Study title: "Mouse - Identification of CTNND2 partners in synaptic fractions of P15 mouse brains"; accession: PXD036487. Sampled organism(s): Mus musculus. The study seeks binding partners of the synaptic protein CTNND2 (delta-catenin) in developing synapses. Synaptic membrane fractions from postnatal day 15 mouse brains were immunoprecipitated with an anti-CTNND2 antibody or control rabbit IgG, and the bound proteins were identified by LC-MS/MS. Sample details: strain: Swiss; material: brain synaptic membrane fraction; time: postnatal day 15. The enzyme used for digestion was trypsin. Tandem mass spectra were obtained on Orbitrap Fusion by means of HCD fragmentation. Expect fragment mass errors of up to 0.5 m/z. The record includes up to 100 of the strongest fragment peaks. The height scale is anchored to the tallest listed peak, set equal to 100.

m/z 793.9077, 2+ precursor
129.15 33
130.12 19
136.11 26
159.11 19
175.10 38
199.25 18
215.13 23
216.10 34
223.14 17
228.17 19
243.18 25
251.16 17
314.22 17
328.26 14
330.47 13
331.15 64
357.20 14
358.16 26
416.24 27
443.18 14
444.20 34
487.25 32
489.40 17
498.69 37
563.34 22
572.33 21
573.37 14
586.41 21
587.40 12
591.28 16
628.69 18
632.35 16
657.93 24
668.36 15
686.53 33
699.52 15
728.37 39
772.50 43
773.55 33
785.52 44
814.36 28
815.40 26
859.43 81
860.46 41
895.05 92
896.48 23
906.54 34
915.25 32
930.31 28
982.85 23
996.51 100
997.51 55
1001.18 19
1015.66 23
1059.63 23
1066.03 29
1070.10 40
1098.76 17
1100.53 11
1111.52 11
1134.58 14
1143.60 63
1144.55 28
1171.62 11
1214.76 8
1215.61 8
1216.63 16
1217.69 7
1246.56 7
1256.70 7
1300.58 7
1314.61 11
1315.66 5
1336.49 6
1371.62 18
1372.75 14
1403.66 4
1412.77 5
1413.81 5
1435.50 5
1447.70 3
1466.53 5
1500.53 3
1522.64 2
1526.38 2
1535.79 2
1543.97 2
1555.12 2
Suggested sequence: SQDLFHSWVAQLR
Estimated confidence: 99%
Chemical formula: C72H107N21O20; Monoisotopic mass: 1585.8001 Da; Intensity explained: 48%; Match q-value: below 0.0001; Source protein: Oxysterol-binding protein (Osbpl7, A2A716); Position in protein: 126-138; Species: Mus musculus; Measured neutral mass: 1585.801 Da; Residues the ladder does not order: S1-Q2, Q11-L12
Marked peaks:
159.11 → imm W
175.10 → y1+
216.10 → b2+
314.22 → b3-NH3+
331.15 → b3+
416.24 → y3+
444.20 → b4+
487.25 → y4+
498.69 → y8++
563.34 → a5+ or y9-H2O++
572.33 → y9++
586.41 → y5+
591.28 → b5+
686.53 → y11++
728.37 → b6+
772.50 → y6+
815.40 → b7+
859.43 → y7+
860.46 → y7+ 13C
996.51 → y8+
997.51 → y8+ 13C
1100.53 → b9+
1143.60 → y9+
1144.55 → y9+ 13C
1171.62 → b10+
1256.70 → y10+
1371.62 → y11+
1372.75 → y11+ 13C
1412.77 → b12+
1413.81 → b12+ 13C